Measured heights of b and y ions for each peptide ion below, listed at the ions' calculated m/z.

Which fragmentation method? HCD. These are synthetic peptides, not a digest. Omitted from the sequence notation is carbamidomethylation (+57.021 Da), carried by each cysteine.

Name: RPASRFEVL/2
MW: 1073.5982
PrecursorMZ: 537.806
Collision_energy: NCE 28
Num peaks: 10
132.1019 12 y1
231.1703 9 y2
254.1611 5 b2
284.6693 14 b5²⁺
358.2036 3 b6²⁺
422.7249 68 b7²⁺
459.7558 14 y8²⁺
472.2591 29 b8²⁺
821.4516 6 y7
918.5043 100 y8

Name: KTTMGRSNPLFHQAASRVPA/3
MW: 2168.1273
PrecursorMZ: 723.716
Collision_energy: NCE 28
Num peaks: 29
187.1077 64 y2
230.1499 9 b2
286.1761 9 y3
438.7214 7 b8²⁺
468.7541 74 y9²⁺
487.2478 18 b9²⁺
529.3093 12 y5
542.2883 18 y10²⁺
543.7899 45 b10²⁺
600.3464 43 y6
617.3240 34 b11²⁺
647.3568 13 y12²⁺
671.3835 98 y7
675.3607 10 b6
685.8535 63 b12²⁺
749.8828 68 b13²⁺
785.4014 21 b14²⁺
799.4421 100 y8
820.9199 12 b15²⁺
854.4555 9 y16²⁺
876.4356 16 b8
936.5010 45 y9
942.4865 17 b17²⁺
970.4996 37 y18²⁺
992.0207 19 b18²⁺
1021.0234 35 y19²⁺
1083.5695 23 y10
1086.5724 8 b10
1233.6409 20 b11

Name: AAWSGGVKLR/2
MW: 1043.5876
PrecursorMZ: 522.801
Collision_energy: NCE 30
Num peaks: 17
143.0815 12 b2
175.1190 7 y1
288.2030 4 y2
315.2083 5 y6²⁺
329.1608 12 b3
358.7243 20 y7²⁺
416.1928 6 b4
416.2980 6 y3
451.7640 91 y8²⁺
487.2825 29 y9²⁺
515.3664 3 y4
572.3879 12 y5
629.4093 59 y6
716.4413 100 y7
870.4832 1 b9
902.5207 27 y8
973.5578 1 y9

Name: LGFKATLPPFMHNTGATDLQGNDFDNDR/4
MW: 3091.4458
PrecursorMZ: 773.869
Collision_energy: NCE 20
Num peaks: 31
171.1128 1 b2
175.1190 5 y1
404.1888 5 y3
414.7525 3 b8²⁺
448.1807 4 y7²⁺
476.6914 11 y8²⁺
519.2158 19 y4
540.7207 12 y9²⁺
595.6432 3 b17³⁺
597.2627 4 y10²⁺
633.9856 11 b18³⁺
666.2842 22 y5
671.6802 5 b19³⁺
714.3665 7 b20³⁺
733.3736 10 b21³⁺
771.3879 4 b22³⁺
778.4081 5 b14²⁺
781.3111 18 y6
806.9189 7 b15²⁺
809.7302 6 b23³⁺
842.4374 17 b16²⁺
892.9612 11 b17²⁺
895.3541 15 y7
950.4747 100 b18²⁺
952.3755 57 y8
973.4520 4 b27³⁺
1007.0168 41 b19²⁺
1071.0460 19 b20²⁺
1080.4341 10 y9
1099.5568 5 b21²⁺
1214.0917 3 b23²⁺

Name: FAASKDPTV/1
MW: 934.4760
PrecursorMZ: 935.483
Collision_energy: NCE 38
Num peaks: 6
219.1128 100 b2
219.1339 16 y2
290.1499 33 b3
316.1867 31 y3
377.1819 14 b4
620.3038 34 b6